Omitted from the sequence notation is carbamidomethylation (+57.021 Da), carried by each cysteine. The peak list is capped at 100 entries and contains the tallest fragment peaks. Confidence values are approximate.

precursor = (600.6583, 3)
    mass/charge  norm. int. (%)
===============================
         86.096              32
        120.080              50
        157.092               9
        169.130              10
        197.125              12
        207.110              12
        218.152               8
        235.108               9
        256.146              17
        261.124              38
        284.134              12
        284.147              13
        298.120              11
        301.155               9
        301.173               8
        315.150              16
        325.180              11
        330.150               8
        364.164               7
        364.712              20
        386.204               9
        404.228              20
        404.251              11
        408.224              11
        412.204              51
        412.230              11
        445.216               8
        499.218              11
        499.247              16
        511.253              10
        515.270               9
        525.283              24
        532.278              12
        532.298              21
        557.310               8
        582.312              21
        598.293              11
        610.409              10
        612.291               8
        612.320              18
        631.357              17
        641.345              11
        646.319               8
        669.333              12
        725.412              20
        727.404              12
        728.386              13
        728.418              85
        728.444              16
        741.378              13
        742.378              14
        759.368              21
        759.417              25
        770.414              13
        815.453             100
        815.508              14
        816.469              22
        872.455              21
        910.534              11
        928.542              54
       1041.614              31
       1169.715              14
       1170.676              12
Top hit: (ac)-AFSPWQILSPVQWAK
Probability correct: 0.99
PTMs: acetylation on the N-terminus
Precursor error: +6.9 ppm
Matched intensity: 58%
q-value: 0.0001
Source protein: Transforming acidic coiled-coil-containing protein 1 (TACC1, O75410)
Species: Homo sapiens
Observed mass: 1798.953 Da
Order not shown by the fragments: A1-F2, S3-P4, W5-Q6, A14-K15
Fragment matches:
86.096,Imm-L/I
120.080,Imm-F
218.152,y2
235.108,int. FS
261.124,b2
315.150,int. WQ
330.150,b3-H2O
364.712,y6²⁺
404.228,y3
408.224,y7²⁺
412.204,int. PWQ
445.216,b4
515.270,y4-NH3
525.283,int. PWQI
532.298,y4
582.312,int. PVQWA
631.357,y5
728.418,y6
759.368,b6
770.414,y13²⁺
815.453,y7
910.534,y8-H2O
928.542,y8
1041.614,y9

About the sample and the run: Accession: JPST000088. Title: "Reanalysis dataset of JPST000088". The biological source of the sample is Homo sapiens. Human dermal fibroblast proteome digested, analysed without prefractionation on a two-meter-long monolithic silica C18 capillary column coupled to a TripleTOF 5600; searched with ProteinPilot, X!Tandem and Comet at 1% FDR. Protease: trypsin. The spectra were recorded on TripleTOF 5600.